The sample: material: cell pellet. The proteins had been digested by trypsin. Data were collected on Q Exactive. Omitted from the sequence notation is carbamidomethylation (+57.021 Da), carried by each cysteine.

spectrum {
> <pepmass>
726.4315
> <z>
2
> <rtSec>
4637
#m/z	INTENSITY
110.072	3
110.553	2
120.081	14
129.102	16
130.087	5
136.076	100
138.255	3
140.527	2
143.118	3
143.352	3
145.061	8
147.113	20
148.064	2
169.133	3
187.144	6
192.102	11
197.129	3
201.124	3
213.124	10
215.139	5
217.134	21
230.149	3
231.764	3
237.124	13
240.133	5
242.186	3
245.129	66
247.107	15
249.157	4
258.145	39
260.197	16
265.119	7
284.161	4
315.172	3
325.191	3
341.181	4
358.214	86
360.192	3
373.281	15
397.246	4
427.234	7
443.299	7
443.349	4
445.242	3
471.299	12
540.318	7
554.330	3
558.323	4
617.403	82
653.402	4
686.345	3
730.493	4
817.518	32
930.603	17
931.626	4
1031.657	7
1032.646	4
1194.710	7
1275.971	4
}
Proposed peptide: SGIYTLSLPFLIK
ID confidence: high, 99%
Chemical formula: C71H114N14O18
Precursor mass error: +3.4 ppm
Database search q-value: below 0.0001
Neutral mass: 1450.848 Da
Fragment annotation:
Imm-F 120.081
y_1-18 129.102
y_1-17 130.087
Imm-Y 136.076
b_2 145.061
y_1 147.113
internal TL-28 187.144
internal TL-18 197.129
internal LS 201.124
internal TL 215.139
internal PF-28 217.134
a_3 230.149
internal YT-28 237.124
b_3-18 240.133
y_2-18 242.186
internal PF 245.129
internal YT-18 247.107
b_3 258.145
y_2 260.197
internal YT 265.119
internal LPF 358.214
y_3 373.281
internal SLPF 445.242
internal LPFL 471.299
y_5 617.403
y_6 730.493
y_7 817.518
y_8 930.603
y_9 1031.657
y_10 1194.710